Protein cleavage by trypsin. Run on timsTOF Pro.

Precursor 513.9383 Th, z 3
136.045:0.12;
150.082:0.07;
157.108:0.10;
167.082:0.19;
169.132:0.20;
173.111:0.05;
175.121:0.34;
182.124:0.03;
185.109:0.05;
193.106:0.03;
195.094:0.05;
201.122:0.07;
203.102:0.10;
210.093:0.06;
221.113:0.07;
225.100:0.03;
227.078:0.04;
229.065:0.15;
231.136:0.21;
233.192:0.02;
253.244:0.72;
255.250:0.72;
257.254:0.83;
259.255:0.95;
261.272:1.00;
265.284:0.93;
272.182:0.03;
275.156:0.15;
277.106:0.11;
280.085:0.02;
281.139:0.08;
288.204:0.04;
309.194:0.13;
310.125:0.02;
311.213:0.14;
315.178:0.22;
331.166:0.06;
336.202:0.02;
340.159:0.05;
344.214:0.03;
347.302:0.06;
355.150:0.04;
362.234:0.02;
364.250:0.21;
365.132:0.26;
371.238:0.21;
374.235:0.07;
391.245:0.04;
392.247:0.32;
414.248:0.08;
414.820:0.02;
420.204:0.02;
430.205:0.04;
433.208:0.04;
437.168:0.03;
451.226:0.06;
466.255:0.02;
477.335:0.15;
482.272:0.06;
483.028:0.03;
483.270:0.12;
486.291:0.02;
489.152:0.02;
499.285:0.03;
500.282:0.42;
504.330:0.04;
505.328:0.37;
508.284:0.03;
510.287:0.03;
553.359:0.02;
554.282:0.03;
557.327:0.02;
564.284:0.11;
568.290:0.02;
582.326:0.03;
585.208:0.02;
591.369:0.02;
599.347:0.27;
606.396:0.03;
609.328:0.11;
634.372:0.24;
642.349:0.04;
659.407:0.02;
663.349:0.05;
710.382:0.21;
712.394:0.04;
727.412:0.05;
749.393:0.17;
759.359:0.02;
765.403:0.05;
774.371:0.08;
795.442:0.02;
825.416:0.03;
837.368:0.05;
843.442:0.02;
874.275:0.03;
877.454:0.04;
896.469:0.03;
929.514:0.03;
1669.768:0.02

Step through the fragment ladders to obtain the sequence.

The neutral mass is 1538.793 Da for the 3+ precursor at m/z 513.9383.

y series, C-terminal residue first, counted from water plus a proton (19.018):
y1 175.121: +156.103 = R
y2 288.204: +113.083 = L/I
y4 564.284: +276.080 = a gap that may be E + M(+15.99) (this step gives no order)
y5 663.349: +99.065 = V
From the last y ion to the intact peptide (MH+): 876.45 = a gap (residues unknown)

Reading from the N-terminal end, the b series starts at a proton (1.007):
b1 392.247: +391.240 = S with the terminal +304.21
b2 505.328: +113.081 = L/I
b3 634.372: +129.044 = E
b4 749.393: +115.021 = D
b5 877.454: +128.061 = Q

What the steps support is (tmtpro)-SLEDQV[gap 276.080]LR; they leave the rest open. I and L are not distinguished.

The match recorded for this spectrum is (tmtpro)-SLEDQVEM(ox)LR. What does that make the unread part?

276.080: EM(ox), 276.078 by calculation
The peptide's calculated mass is 1538.793 Da.

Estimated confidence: confident, 99%
Fragment annotation: y1 = 175.12 | y2 = 288.20 | y4 = 564.28 | y5 = 663.35 | b1 = 392.25 | b2 = 505.33 | b3 = 634.37 | b4 = 749.39 | b5 = 877.45 | y1-18 = 157.11 | y3-64 = 371.24 | y4-64 = 500.28 | y5-64 = 599.35 | y6-64 = 727.41 | y6-17 = 774.37 | a1 = 364.25 | a2 = 477.34